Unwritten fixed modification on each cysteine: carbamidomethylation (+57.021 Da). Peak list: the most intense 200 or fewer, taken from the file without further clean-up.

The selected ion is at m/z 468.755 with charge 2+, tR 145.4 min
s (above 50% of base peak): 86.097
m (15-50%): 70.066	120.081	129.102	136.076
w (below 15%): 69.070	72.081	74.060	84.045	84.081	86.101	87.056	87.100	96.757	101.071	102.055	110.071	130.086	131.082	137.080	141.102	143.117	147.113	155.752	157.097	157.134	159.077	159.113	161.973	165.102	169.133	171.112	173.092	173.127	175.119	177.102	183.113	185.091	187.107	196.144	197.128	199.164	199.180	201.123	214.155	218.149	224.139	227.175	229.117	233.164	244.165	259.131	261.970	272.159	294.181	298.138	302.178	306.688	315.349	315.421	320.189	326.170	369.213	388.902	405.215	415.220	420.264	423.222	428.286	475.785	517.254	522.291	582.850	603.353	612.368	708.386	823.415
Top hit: LDSVVEFK
How sure: very strong, 99%
Runners-up: n/a
Modified residues: none; Chemical formula: C43H69N9O14; Calculated monoisotopic mass: 935.4964 Da; Explained intensity: 59%; Cleavages seen: 6 of 7; Precursor neutral mass: 935.495 Da; Order taken from the database: S3-V4
Fragment matches:
147.113 y(1)+
294.181 y(2)+
423.222 y(3)+
522.291 y(4)+
708.386 y(6)+
823.415 y(7)+
229.117 b(2)+
415.220 b(4)+
129.102 y(1)-H2O+
130.086 y(1)-NH3+
405.215 y(3)-H2O+
603.353 y(5)-H2O+
302.178 y(5)-H2O++
298.138 b(3)-H2O+
201.123 a(2)+
159.113 int SV-CO
187.107 int SV
72.081 immonium V
84.045 immonium E-H2O
84.081 immonium K-NH3
86.097 immonium L/I
102.055 immonium E
120.081 immonium F
87.100 immonium L/I 13C

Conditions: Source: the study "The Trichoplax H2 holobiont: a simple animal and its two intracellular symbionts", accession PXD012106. Origin (species): Trichoplax sp. H2. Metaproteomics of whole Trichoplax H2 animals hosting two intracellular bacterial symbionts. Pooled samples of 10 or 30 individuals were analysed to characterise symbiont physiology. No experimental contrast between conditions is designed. Experimental condition: material: whole animals. Digest: trypsin. Acquisition: HCD on Q Exactive.